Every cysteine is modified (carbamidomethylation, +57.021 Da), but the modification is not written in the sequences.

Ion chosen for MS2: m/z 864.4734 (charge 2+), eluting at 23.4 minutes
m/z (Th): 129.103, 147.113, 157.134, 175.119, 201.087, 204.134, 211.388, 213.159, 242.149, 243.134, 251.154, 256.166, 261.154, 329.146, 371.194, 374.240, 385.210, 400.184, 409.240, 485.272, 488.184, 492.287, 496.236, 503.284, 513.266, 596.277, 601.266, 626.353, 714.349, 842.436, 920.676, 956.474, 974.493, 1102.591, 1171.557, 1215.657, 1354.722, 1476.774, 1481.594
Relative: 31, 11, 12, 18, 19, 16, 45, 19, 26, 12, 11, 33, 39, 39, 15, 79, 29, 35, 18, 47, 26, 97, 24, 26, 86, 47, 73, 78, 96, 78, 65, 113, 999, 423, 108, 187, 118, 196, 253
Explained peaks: 974.493 is y9; 1102.591 is y10; 1215.657 is y11; 1354.722 is b12; 956.474 is y9-H2O; 714.349 is internal PCTLEL; 513.266 is b5; 374.240 is y4; 626.353 is b6; 601.266 is internal PCTLE; 485.272 is y5-H2O; 261.154 is y3; 329.146 is internal AEQ; 400.184 is internal AAEQ; 256.166 is b3; 129.103 is y1-H2O; 385.210 is b4; 503.284 is y5; 242.149 is internal QI; 496.236 is b5-NH3; 201.087 is internal AE; 204.134 is y2; 371.194 is internal EQI; 243.134 is internal LE; 157.134 is a2; 147.113 is y1
Candidate: LAAEQIKPCTLELGGK - 99%
Modifications: only the fixed ones
Elemental formula: C75H130N20O24S
Theoretical neutral mass: 1726.9288 Da
Precursor mass error: +2.0 ppm
Explained intensity: 73%
Backbone bonds with an ion: 10 of 15
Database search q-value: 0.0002
Measured neutral mass: 1726.932 Da
Residues the ladder does not order: L1-A3, P8-L11

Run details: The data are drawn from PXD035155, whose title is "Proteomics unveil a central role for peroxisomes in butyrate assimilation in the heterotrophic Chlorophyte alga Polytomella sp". In terms of species, the sample is from Polytomella sp. SAG 198.80. Sample details: strain: SAG 198.80; material: cells; medium: HBP medium with butyrate (1 gC/L); time: exponential growth phase. Digestion protease: trypsin. Analysis was carried out on Q Exactive HF.